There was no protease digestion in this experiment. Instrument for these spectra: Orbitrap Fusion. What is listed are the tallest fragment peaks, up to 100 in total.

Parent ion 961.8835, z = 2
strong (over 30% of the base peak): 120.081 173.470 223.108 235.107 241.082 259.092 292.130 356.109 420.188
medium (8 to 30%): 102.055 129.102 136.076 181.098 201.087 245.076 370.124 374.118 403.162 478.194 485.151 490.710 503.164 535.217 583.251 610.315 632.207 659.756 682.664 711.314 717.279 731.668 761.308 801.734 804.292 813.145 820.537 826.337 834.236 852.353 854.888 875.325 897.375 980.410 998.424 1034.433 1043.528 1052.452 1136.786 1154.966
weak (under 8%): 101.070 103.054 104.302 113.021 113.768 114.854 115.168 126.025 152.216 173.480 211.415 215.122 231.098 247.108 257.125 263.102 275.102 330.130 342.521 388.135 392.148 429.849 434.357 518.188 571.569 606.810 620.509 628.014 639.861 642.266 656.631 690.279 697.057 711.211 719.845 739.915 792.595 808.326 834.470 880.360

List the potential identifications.
YQQYQDATAEEEEDFG (confidence 99%)

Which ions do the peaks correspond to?
101.070 is immonium Q; 102.055 is immonium E; 120.081 is immonium F; 136.076 is immonium Y; 223.108 is y2; 275.102 is b2-17; 292.130 is b2; 330.130 is int. AEE; 356.109 is int. EED-18; 370.124 is int. EEE-18; 374.118 is int. EED; 388.135 is int. EEE; 392.148 is int. EDF; 403.162 is b3-17; 420.188 is b3; 478.194 is int. YQDA; 503.164 is int. EEED; 535.217 is int. QYQD; 583.251 is b4; 711.314 is b5; 808.326 is b6-18; 826.337 is b6; 897.375 is b7; 980.410 is b8-18; 998.424 is b8

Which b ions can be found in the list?
b2, b3, b4, b5, b6, b7 and b8.

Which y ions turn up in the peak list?
y2.